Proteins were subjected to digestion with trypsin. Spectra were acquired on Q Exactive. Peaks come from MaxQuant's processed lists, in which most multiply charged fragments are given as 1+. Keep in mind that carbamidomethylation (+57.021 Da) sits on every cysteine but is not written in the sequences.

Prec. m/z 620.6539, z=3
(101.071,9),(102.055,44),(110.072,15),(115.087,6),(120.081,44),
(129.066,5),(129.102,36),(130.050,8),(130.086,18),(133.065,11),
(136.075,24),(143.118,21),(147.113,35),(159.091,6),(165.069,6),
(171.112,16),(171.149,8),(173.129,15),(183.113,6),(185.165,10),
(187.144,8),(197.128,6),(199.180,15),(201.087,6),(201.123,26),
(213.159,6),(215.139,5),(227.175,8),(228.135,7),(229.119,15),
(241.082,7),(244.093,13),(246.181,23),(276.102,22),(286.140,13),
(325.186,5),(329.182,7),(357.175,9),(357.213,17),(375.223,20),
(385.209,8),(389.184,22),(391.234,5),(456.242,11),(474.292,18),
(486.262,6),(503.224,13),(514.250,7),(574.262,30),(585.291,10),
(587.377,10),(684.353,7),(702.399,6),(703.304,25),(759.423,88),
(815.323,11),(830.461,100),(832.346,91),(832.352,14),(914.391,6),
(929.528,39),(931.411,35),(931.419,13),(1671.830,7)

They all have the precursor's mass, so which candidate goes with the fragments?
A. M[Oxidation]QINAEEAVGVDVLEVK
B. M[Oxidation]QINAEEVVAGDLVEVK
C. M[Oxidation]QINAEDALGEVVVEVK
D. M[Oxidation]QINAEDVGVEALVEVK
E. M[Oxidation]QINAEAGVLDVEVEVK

Best fit: B

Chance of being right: 0.99
Matched peaks:
101.07	imm. Q
102.06	imm. E
129.07	internal AG
129.10	y1-18
130.09	y1-17
143.12	internal VA-28
147.11	y1
171.11	internal VA
185.17	internal LV-28
201.09	internal AE
201.12	internal EV-28
213.16	internal LV
228.14	internal IN
229.12	internal EV
244.09	internal AGD
246.18	y2
276.10	b2
286.14	internal GDL
325.19	b3-64
357.18	internal AGDL
357.21	y3-18
375.22	y3
385.21	internal GDLV
389.18	b3
474.29	y4
503.22	b4
574.26	b5
587.38	y5
702.40	y6
703.30	b6
759.42	y7
815.32	b7-17
830.46	y8
832.35	b7
914.39	b8-17
929.53	y9
931.42	b8